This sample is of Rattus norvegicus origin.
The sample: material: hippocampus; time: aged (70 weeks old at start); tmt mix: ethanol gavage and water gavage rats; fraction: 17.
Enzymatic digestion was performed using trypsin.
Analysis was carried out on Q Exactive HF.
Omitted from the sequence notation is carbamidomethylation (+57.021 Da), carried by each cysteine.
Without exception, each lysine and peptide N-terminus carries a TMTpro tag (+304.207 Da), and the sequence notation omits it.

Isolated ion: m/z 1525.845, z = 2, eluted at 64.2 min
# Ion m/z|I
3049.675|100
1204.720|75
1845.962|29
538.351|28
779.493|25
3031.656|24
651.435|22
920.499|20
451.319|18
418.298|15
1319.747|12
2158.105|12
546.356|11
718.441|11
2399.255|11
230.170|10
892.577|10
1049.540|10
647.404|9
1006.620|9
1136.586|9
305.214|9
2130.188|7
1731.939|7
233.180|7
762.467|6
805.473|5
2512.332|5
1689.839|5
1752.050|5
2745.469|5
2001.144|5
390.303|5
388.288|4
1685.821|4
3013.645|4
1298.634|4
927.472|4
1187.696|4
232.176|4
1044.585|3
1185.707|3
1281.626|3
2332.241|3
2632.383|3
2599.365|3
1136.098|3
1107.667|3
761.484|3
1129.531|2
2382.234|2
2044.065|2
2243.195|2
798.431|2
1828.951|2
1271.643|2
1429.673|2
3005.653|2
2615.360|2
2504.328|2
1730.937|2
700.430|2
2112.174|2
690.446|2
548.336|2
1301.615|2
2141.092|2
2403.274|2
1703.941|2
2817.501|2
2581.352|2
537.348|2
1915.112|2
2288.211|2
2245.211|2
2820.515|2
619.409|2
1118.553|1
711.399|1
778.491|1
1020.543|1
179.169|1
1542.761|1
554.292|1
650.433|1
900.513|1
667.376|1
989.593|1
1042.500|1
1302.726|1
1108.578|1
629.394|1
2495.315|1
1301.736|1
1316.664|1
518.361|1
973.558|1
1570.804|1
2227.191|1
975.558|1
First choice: LQTASDESYKDPTNIQLSK
P(correct): 0.98
Mods: only the fixed ones
Explained intensity: 53%
Protein match: Spectrin alpha chain, non-erythrocytic 1 (Sptan1, A0A0G2JTH0)
Species: Rattus norvegicus
Order taken from the database: none
What each peak is: tag ion (305.214), a(1) (390.303), b(1) (418.298), y(1) (451.319), a(2) (518.361), y(2) (538.351), b(2) (546.356), internal KD (548.336), internal PTNIQ (554.292), a(3) (619.409), b(3)-H2O (629.394), b(3) (647.404), y(3) (651.435), internal PTNIQL (667.376), a(4) (690.446), b(4)-H2O (700.430), internal YKD (711.399), b(4) (718.441), y(4)-H2O (761.484), y(4)-NH3 (762.467), y(4) (779.493), internal SYKD (798.431), b(5) (805.473), y(5) (892.577), b(6) (920.499), y(6)-NH3 (989.593), y(6) (1006.620), b(7) (1049.540), y(7) (1107.667), b(8)-H2O (1118.553), y(8)-NH3 (1187.696), y(8) (1204.720), b(9)-H2O (1281.626), y(9)-H2O (1301.736), y(9)-NH3 (1302.726), y(9) (1319.747), a(10) (1703.941), b(10) (1731.939), y(10) (1752.050), b(11)-H2O (1828.951), y(11) (1915.112), b(14)-H2O (2141.092), b(16)-H2O (2382.234), b(17)-H2O (2495.315), y(18)-H2O (2615.360)